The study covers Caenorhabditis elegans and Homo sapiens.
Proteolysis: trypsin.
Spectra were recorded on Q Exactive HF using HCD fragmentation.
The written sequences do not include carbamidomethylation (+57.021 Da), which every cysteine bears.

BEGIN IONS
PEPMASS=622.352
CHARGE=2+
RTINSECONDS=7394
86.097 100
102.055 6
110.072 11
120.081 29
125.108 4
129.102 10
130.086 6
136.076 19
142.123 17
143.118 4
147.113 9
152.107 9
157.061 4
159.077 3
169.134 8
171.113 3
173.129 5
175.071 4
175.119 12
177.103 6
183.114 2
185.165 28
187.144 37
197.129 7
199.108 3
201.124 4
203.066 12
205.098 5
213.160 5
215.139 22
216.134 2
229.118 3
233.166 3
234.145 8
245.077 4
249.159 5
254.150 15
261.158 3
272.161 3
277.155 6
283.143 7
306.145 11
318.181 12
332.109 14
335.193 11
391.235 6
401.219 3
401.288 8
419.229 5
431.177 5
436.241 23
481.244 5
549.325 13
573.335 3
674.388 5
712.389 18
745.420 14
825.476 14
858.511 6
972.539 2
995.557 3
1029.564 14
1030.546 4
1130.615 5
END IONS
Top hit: LTGFLYITTSK
Confidence: 99%
Explained intensity: 67% | Backbone bonds with an ion: 10 of 10 | Taxon: Caenorhabditis elegans | Neutral mass: 1242.689 Da | Order taken from the database: none
Annotated peaks: immonium L/I at 86.097, immonium F at 120.081, y1-H2O at 129.102, y1-NH3 at 130.086, immonium Y at 136.076, y1 at 147.113, internal TG at 159.077, internal GF-CO at 177.103, a2 at 187.144, b2-H2O at 197.129, internal GF at 205.098, b2 at 215.139, y2-H2O at 216.134, internal FL-CO at 233.166, y2 at 234.145, internal LY-CO at 249.159, b3-H2O at 254.150, internal FL at 261.158, b3 at 272.161, internal LY at 277.155, internal TGF at 306.145, internal GFL at 318.181, y3 at 335.193, a4 at 391.235, b4-H2O at 401.219, b4 at 419.229, y4 at 436.241, internal GFLY at 481.244, y5 at 549.325, y6 at 712.389, y7 at 825.476, y8 at 972.539, y9 at 1029.564, y10 at 1130.615